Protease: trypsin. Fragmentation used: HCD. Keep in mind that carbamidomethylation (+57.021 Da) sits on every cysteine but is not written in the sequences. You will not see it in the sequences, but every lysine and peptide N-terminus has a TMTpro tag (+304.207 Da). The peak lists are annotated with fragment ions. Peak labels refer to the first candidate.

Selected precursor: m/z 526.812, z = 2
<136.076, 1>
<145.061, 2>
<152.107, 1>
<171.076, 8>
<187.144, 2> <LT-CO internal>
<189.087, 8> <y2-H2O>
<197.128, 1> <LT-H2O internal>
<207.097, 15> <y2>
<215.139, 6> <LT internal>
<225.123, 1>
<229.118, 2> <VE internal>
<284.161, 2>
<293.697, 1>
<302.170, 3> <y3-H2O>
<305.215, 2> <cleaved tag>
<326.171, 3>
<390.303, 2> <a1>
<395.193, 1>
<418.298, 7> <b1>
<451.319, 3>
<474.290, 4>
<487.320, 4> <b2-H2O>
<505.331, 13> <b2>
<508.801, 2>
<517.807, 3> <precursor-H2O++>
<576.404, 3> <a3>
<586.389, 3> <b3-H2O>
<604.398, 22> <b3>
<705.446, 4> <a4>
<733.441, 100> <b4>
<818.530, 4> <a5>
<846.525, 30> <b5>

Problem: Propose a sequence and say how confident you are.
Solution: LSVELTS [very strong, 98%]

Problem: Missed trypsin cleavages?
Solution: Missed sites: 0.